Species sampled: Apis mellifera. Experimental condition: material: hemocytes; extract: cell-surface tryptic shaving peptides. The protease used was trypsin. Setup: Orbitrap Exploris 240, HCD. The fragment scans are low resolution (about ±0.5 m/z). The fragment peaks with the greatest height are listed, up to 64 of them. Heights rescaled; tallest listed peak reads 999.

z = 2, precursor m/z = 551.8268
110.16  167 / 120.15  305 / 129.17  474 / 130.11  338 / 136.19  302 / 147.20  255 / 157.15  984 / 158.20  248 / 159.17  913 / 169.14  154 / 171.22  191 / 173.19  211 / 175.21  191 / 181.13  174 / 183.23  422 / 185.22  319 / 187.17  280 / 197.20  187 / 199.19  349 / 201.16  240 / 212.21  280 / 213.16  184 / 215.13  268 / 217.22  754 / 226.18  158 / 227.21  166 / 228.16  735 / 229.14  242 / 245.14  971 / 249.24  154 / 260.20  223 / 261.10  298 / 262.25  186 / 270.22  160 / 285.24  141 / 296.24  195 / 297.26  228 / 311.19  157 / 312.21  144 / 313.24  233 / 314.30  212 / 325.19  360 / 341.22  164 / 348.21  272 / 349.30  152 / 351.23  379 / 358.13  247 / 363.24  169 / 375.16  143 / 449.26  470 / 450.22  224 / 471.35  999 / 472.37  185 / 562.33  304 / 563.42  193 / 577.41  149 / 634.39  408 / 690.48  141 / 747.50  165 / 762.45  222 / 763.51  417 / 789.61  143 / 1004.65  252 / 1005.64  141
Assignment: VGALSIITSNK, 0.98
Mods: none
Theoretical neutral mass: 1101.6394 Da
Precursor mass error: -0.3 ppm
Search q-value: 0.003
Protein: Aspartate aminotransferase (412675, A0A7M7R6C8)
Position in protein: 287-297
Protein's organism: Apis mellifera
Neutral mass: 1101.639 Da
Identified fragments: 129.17 [a(2)], 147.20 [y(1)], 157.15 [b(2)], 228.16 [b(3)], 261.10 [y(2)], 313.24 [a(4)], 341.22 [b(4)], 348.21 [y(3)], 449.26 [y(4)], 562.33 [y(5)], 762.45 [y(7)]